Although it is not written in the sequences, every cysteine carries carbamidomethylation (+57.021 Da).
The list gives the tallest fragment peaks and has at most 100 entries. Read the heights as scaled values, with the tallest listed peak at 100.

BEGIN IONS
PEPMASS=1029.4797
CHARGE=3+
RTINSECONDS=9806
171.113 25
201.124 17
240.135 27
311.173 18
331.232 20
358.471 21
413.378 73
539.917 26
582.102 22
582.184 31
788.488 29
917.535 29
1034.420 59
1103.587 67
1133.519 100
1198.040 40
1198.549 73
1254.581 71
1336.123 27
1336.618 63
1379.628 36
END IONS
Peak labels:
- 331.232: y3 +AIK
- 788.488: y8
- 917.535: y9 +E
- 1103.587: y11 +GE
- 1133.519: y20++
- 1198.040: y21++ +E
- 1254.581: y22++ +L
- 1336.123: y23++ +Y
- 1379.628: y24++ +S
- 171.113: b2 +GL
- 240.135: b3-H2O
- 311.173: b4-H2O
- 201.124: internal LS
- 1198.549: y21++ 13C
- 1336.618: y23++ 13C
Best hit: GLSASYLEPDRYDEEEEGEESVSLAAIK
Estimated confidence: highly likely
Formula: C132H204N32O53
Theoretical neutral mass: 3085.4251 Da
Error: -2.6 ppm
Intensity explained: 73%
Bonds covered: 10 of 27
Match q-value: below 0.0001
Taxon: Mus musculus
Order not shown by the fragments: G1-L2, S3-A4, P9-E17, G18-E19, S21-A25, A26-K28

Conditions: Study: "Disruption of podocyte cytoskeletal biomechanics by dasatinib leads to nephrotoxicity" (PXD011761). Sample source (organism): Mus musculus. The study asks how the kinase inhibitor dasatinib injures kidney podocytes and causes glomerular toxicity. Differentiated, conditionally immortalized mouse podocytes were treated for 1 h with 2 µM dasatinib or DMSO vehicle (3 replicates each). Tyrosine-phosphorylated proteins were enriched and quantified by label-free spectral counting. The sample: strain: conditionally immortalized mouse podocyte line; material: differentiated podocytes (cultured cells); treatment: dasatinib; dose: 2 µM; time: 1 h treatment; extract: phosphotyrosine immunoprecipitation, in-gel trypsin digest. The peptides come from proteins digested with trypsin. The instrument was Q Exactive.